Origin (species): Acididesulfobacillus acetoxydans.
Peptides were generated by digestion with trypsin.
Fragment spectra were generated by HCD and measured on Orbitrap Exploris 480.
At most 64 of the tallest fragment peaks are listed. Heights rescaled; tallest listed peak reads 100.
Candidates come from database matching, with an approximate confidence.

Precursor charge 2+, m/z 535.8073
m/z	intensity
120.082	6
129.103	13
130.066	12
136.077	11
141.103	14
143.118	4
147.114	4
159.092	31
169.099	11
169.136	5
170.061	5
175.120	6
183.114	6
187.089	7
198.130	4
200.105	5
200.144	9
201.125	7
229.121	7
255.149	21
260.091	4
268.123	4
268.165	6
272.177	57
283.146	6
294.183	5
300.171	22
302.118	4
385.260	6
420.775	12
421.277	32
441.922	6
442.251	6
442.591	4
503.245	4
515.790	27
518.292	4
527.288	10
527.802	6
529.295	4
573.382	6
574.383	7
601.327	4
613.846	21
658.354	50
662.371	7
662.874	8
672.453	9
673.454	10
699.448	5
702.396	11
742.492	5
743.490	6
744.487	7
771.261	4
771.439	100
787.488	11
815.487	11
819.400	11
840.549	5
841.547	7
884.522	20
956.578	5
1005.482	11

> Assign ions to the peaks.
y1 +R at 175.12 | y3 +LP at 385.26 | y5 +SE at 601.33 | y6 +G at 658.35 | y7 +L at 771.44 | y8 +L at 884.52 | b2 +WL at 300.17 | y2-NH3 at 255.15 | a2 at 272.18 | p-NH3 2+ at 527.29 | imm W at 159.09

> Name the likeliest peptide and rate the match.
* WLLGSELPR (confidence 0.99)

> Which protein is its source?
Cobyrinate a,c-diamide synthase (cbiA, A0A8S0WZD9), residues 64 to 72.

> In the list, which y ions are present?
y1, y3, y5, y6, y7 and y8.

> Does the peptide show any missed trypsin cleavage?
None were missed.